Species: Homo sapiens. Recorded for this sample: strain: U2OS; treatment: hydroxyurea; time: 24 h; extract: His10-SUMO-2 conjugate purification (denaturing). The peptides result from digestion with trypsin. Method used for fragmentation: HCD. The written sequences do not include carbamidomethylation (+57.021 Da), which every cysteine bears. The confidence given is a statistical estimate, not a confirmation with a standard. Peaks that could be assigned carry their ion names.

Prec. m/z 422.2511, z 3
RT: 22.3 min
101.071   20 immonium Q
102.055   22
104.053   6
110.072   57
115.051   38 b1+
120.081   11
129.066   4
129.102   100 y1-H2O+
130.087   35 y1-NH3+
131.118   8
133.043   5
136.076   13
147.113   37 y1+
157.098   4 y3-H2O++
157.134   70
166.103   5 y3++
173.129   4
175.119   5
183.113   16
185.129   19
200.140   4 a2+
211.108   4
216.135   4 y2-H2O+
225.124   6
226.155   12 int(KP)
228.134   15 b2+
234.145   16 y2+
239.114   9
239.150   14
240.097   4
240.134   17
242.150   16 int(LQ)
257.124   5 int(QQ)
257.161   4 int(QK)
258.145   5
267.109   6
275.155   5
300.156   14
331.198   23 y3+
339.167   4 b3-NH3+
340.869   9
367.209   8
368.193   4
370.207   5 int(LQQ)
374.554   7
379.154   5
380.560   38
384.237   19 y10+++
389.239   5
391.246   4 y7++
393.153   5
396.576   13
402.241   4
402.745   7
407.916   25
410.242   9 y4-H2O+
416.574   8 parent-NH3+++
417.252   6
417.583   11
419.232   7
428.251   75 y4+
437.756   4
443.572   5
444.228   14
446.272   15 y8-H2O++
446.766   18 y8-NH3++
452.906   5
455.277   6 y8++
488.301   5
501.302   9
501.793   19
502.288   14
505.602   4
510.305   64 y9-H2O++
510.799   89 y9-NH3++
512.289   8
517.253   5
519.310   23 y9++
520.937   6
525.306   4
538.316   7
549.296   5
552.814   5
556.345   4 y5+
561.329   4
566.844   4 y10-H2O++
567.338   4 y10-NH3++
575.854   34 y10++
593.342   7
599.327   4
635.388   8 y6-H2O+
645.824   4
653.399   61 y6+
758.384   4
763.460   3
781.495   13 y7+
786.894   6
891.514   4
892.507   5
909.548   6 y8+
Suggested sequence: [+43.0058]-ALQQKPKPPSK - firm
Formula: C56H97N17O16; Monoisotopic mass: 1263.7299 Da; Precursor error: +1.2 ppm; Intensity explained: 56%; Protein's organism: Homo sapiens; Order not fixed by the main ion series: none